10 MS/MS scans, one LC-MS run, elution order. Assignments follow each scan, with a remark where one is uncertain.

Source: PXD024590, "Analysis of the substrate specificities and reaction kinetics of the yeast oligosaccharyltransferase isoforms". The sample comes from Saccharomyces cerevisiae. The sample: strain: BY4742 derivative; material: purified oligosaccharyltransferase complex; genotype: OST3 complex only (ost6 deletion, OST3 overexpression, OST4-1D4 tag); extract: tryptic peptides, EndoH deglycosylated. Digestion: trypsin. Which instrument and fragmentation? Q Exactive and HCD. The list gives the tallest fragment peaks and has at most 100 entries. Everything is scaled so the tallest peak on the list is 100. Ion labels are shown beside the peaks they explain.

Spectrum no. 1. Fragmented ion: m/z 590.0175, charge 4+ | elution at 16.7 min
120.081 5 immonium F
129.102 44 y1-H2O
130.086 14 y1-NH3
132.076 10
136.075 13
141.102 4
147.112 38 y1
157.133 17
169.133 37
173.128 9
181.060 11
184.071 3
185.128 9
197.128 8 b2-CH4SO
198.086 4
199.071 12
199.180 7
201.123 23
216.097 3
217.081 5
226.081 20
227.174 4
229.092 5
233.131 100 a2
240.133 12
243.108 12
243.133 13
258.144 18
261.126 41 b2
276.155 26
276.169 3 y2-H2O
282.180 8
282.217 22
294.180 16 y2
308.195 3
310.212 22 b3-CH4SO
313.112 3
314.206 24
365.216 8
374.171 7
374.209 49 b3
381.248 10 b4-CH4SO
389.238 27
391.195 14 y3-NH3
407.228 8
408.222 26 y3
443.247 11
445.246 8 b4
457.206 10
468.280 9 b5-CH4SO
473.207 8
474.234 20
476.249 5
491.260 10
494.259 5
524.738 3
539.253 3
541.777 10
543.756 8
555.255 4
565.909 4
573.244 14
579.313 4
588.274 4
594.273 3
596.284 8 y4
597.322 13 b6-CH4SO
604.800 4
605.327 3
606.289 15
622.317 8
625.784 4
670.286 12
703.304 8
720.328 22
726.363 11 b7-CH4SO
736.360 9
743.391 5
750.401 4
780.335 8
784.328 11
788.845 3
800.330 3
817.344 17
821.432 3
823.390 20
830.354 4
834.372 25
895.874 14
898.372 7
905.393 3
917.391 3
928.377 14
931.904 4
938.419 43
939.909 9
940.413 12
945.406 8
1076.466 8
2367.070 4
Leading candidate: M[+15.9949]LIASEEKNNGSQNNDM[+57.0215]NFK, very low; alternatively M[+15.9949]LIASEEK[+57.0215]NNGSQNNDMNFK, very low; alternatively M[+15.9949]LIASE[+57.0215]EKNNGSQNNDMNFK, very low; alternatively M[+15.9949]LIASEE[+57.0215]KNNGSQNNDMNFK, very low
These differ only in where the modification sits.

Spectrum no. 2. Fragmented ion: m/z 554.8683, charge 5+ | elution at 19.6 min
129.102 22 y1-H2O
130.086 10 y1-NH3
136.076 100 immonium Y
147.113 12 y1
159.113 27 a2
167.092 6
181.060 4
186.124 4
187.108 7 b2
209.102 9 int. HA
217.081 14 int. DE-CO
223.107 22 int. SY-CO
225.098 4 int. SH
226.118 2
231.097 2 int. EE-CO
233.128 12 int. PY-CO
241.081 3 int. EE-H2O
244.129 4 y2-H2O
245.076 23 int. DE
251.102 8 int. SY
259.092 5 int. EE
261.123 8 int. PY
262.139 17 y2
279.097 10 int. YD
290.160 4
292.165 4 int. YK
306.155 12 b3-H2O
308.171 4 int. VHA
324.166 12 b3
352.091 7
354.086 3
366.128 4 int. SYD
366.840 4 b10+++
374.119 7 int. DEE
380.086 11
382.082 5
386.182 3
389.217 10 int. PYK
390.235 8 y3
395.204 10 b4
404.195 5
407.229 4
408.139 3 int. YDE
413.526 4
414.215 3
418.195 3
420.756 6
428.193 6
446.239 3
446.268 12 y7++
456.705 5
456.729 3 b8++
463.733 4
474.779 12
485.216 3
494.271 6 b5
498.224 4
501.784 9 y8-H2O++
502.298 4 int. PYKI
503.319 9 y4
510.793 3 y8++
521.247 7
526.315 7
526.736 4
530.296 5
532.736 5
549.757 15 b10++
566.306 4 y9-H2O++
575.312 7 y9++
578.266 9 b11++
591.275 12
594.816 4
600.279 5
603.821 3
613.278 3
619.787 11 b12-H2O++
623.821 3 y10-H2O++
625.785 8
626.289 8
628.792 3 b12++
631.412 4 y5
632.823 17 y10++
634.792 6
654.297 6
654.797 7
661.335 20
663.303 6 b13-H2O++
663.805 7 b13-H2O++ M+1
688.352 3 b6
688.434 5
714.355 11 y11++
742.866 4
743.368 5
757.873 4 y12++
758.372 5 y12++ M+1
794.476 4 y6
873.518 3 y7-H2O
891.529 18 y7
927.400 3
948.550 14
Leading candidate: SVHAVH[+57.0215]SHADGTSYDEEPYKIKDK, low; alternatively SVHAVHSH[+57.0215]ADGTSYDEEPYKIKDK, very low
These differ only in where the modification sits.

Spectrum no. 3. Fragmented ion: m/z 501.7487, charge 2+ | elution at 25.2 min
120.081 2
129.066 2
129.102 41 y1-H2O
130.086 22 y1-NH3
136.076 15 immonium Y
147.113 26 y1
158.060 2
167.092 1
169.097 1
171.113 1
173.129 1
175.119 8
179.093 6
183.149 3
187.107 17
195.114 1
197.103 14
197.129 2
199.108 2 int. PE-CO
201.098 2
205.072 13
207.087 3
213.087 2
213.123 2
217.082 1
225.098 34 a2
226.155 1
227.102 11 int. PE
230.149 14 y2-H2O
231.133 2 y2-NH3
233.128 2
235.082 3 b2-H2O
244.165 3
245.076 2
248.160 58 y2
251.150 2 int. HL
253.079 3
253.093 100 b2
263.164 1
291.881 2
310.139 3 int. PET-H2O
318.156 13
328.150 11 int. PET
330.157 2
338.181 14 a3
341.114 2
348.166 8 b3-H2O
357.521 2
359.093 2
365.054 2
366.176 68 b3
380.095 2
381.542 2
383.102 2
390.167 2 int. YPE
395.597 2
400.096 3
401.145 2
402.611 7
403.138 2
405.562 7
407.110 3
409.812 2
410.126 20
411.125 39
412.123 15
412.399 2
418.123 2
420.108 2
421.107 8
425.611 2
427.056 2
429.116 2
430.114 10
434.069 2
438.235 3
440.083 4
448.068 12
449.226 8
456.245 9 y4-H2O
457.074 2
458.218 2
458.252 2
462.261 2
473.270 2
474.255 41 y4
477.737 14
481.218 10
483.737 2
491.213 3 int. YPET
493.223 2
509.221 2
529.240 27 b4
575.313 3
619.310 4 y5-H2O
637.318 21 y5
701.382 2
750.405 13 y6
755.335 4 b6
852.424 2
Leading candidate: [+27.9949]-SHLYPETK, fairly high; alternatively S[+27.9949]HLYPETK, very low
These differ only in where the modification sits.
Precursor mass error: +1.0 ppm; Taxon: Saccharomyces cerevisiae

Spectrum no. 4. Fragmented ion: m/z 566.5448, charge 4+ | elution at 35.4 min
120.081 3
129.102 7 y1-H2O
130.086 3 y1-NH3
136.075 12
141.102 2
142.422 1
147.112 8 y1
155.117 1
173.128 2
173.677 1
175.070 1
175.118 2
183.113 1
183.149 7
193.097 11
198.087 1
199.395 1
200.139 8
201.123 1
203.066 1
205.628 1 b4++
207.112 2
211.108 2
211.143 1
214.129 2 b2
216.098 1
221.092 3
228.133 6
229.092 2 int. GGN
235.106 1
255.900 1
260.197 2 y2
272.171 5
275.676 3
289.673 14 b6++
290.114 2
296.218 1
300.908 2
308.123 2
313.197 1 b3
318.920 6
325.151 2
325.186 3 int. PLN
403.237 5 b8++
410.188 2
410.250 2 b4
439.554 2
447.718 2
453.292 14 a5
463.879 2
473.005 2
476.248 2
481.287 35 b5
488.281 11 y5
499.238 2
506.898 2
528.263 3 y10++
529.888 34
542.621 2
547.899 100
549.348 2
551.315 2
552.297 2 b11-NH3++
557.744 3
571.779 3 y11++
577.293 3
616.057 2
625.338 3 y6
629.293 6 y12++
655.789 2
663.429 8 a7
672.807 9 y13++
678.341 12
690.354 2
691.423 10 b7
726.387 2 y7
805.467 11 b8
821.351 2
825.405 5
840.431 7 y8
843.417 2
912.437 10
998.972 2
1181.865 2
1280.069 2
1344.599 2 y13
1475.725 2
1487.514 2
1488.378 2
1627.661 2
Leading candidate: GRVPAPLNLSDSNTNTHGGNIK selected as M+1, high
Taxon: Saccharomyces cerevisiae

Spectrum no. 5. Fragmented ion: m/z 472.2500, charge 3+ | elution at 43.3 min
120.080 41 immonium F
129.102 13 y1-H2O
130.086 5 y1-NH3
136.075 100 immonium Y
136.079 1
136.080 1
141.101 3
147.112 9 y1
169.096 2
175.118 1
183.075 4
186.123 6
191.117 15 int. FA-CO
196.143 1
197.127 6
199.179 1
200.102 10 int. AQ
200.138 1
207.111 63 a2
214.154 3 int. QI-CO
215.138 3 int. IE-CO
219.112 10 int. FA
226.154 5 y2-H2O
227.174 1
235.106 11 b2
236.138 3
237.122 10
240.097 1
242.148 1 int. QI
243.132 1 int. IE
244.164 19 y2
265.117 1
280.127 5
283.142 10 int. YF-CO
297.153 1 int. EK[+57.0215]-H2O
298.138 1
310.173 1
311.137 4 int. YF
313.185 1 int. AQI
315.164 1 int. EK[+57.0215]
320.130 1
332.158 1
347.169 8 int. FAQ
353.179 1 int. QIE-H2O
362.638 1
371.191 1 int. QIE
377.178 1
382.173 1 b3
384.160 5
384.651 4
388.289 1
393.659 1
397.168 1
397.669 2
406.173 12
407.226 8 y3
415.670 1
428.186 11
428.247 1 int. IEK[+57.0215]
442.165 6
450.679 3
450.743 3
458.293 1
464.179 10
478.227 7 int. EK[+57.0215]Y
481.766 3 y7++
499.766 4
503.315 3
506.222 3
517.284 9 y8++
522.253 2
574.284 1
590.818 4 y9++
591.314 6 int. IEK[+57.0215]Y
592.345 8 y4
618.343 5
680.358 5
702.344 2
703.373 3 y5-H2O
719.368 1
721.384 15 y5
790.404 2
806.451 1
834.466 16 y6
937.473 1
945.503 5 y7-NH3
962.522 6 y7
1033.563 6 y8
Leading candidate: AYFAQIEK[+57.0215]YPK, medium

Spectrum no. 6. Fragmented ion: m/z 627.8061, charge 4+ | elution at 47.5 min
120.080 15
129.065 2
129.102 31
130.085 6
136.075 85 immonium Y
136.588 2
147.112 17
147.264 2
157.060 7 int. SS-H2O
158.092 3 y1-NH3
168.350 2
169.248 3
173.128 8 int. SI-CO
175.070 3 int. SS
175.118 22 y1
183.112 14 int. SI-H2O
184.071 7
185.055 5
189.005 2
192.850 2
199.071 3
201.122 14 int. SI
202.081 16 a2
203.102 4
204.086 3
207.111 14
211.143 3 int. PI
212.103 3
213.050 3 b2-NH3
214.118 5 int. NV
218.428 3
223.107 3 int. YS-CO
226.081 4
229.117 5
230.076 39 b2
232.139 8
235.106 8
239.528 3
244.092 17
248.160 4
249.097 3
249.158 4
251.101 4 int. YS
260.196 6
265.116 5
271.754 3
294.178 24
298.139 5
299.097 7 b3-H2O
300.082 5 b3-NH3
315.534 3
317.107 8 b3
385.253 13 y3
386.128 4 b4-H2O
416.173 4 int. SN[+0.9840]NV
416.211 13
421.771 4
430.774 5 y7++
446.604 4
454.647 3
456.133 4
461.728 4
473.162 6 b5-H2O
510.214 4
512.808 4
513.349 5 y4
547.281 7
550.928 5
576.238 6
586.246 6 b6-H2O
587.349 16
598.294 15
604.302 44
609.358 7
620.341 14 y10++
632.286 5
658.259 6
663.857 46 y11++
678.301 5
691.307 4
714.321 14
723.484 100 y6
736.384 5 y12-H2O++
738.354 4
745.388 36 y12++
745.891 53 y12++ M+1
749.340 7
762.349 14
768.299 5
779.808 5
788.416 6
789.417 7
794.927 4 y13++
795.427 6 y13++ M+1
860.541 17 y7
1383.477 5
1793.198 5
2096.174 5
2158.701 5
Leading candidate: NDSSSISN[+0.9840]NVYSSEYHPIKPLR, low; alternatively NDSSSISNN[+0.9840]VYSSEYHPIKPLR, low
Taxon: Saccharomyces cerevisiae

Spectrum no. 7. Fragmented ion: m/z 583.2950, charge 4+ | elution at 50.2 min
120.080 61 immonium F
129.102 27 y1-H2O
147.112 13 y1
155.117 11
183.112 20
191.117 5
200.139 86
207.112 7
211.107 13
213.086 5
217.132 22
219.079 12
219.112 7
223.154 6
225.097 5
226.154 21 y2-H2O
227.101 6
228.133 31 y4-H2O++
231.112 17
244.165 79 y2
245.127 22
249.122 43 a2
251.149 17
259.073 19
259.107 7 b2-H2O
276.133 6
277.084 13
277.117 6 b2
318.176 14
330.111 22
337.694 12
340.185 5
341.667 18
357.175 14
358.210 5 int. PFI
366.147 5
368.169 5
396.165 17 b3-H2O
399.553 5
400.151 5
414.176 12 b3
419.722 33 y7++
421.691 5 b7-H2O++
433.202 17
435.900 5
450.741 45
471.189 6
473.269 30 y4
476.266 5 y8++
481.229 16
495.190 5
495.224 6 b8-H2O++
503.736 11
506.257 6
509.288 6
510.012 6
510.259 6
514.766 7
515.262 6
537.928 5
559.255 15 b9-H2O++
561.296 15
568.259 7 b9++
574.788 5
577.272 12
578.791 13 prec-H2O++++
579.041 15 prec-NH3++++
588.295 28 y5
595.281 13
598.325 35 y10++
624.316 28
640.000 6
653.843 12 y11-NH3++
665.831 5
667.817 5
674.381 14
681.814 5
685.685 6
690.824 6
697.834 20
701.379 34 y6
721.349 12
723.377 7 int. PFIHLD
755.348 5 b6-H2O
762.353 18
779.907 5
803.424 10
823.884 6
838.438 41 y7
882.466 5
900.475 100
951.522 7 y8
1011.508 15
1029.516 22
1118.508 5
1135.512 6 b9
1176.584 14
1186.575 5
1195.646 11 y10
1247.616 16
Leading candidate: EFHSSK[+57.0215]SFQPFIHLDTQPK, medium

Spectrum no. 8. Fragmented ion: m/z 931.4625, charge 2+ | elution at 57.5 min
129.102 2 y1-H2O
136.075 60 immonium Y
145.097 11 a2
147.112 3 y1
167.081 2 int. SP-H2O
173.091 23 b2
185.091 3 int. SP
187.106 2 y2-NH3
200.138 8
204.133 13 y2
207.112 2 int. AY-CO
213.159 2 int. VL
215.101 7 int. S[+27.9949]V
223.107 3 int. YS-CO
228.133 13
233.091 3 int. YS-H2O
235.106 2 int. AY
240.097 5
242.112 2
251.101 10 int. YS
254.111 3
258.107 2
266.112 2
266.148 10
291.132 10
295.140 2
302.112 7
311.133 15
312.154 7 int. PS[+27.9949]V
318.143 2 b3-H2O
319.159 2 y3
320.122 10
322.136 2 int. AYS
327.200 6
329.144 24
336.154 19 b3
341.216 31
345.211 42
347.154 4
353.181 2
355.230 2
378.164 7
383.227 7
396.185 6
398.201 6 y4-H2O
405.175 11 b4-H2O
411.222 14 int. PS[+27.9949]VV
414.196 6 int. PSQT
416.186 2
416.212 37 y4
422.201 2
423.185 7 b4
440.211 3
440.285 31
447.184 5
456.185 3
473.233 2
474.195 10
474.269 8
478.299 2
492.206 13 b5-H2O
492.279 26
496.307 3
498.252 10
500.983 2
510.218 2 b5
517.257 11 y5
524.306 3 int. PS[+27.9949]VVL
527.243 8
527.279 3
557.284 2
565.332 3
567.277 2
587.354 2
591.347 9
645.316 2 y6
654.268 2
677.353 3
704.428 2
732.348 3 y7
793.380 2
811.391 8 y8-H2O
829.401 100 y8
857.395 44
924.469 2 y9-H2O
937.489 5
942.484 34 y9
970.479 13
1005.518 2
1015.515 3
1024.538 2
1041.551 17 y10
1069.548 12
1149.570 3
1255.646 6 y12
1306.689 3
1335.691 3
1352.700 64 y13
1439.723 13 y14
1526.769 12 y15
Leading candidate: TAYSSPS[+27.9949]VVLPSQTPDGK, fairly high
Precursor mass error: -0.0 ppm; Taxon: Saccharomyces cerevisiae

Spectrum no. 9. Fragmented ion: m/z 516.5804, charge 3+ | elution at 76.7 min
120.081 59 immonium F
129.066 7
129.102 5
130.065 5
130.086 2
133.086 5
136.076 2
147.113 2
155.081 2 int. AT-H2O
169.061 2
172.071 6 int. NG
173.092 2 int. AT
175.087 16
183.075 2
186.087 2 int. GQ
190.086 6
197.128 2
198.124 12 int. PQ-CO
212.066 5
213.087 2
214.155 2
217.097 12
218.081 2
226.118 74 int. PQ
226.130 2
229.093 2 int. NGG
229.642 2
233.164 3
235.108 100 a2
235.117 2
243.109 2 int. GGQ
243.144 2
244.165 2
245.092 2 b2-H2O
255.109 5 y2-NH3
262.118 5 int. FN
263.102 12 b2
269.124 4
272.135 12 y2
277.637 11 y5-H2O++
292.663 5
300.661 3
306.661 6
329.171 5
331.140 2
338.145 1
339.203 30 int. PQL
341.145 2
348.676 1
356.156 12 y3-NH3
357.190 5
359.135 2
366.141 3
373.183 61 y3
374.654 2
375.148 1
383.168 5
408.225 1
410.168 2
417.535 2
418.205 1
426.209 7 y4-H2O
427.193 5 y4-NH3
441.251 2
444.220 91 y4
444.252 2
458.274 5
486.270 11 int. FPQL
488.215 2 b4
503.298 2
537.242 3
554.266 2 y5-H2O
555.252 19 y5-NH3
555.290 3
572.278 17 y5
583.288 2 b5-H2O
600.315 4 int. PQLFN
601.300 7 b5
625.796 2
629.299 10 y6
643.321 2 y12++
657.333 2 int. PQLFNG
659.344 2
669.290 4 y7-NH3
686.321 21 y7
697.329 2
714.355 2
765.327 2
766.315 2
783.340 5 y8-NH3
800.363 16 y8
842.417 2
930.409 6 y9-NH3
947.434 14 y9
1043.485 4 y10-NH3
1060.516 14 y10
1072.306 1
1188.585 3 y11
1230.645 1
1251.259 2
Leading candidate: DFPQLFNGGQATD[-18.0106]R, fairly high
Precursor mass error: +1.9 ppm; Taxon: Saccharomyces cerevisiae

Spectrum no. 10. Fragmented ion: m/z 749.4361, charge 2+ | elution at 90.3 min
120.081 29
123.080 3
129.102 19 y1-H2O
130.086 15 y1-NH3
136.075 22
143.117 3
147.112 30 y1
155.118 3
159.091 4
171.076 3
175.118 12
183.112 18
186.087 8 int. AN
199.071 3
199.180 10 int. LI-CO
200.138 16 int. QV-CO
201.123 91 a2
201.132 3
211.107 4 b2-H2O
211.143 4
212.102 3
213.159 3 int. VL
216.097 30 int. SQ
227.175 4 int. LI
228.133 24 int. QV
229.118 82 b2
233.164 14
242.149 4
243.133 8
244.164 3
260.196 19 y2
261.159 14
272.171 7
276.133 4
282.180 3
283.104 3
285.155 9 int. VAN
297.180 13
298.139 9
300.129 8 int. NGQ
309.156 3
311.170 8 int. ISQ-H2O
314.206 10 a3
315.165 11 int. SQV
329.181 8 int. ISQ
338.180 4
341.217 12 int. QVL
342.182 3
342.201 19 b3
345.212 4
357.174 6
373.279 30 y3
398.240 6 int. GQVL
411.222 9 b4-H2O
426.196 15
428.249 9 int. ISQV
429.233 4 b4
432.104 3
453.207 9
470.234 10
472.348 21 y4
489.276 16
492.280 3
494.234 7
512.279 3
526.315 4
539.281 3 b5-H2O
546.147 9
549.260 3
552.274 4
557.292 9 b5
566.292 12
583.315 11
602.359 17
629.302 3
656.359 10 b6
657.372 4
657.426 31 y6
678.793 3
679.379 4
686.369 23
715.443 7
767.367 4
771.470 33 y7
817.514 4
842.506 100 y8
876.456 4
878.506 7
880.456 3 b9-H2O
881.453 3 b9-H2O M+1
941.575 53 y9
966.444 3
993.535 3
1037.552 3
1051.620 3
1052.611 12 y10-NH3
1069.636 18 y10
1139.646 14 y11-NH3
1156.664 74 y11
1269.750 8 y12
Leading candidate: N[+0.9840]LISQVANGQVLIK, high
Precursor mass error: +0.9 ppm; Taxon: Saccharomyces cerevisiae